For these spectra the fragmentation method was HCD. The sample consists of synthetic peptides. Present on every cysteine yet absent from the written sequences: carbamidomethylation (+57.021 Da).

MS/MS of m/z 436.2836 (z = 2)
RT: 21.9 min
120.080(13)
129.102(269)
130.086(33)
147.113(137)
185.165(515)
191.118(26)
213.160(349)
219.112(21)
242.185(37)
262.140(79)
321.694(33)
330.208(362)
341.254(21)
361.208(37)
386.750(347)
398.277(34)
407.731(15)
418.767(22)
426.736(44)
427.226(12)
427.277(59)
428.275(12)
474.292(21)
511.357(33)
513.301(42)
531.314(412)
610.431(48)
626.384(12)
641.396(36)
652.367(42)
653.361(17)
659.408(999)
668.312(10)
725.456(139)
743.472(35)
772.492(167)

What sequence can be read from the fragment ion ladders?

Neutral precursor mass: 870.553 Da, from m/z 436.2836 at charge 2+.

The y ladder begins at 19.018 (water plus a proton) and is read from the C-terminus:
y1 147.113: +128.095 = K
y2 262.140: +115.027 = D
y3 361.208: +99.068 = V
y4 474.292: +113.084 = L/I
y5 531.314: +57.022 = G
y6 659.408: +128.094 = K
y7 772.492: +113.084 = L/I
Step from the last y ion to MH+: 99.07 = V

From the N-terminus, the b series, with one proton (1.007) as its origin:
b2 213.160: +212.153 = possibly L/I + V (order not shown)
b3 341.254: +128.094 = K
b4 398.277: +57.023 = G
b5 511.357: +113.080 = L/I
b6 610.431: +99.074 = V
b7 725.456: +115.025 = D
Last b -> MH+ - H2O (whole peptide): 128.09 = K

Sequence matched: VLKGLVDK (theoretical mass 870.554 Da). Telling L from I takes more than these masses.

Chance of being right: 99%
Assignments: 129.102 = y1-H2O; 130.086 = y1-NH3; 147.113 = y1; 185.165 = a2; 213.160 = b2; 242.185 = int(LK); 262.140 = y2; 321.694 = y6-NH3++; 330.208 = y6++; 341.254 = b3; 361.208 = y3; 386.750 = y7++; 398.277 = b4; 427.277 = prec-H2O++; 474.292 = y4; 511.357 = b5; 513.301 = y5-H2O; 531.314 = y5; 610.431 = b6; 641.396 = y6-H2O; 659.408 = y6; 725.456 = b7; 772.492 = y7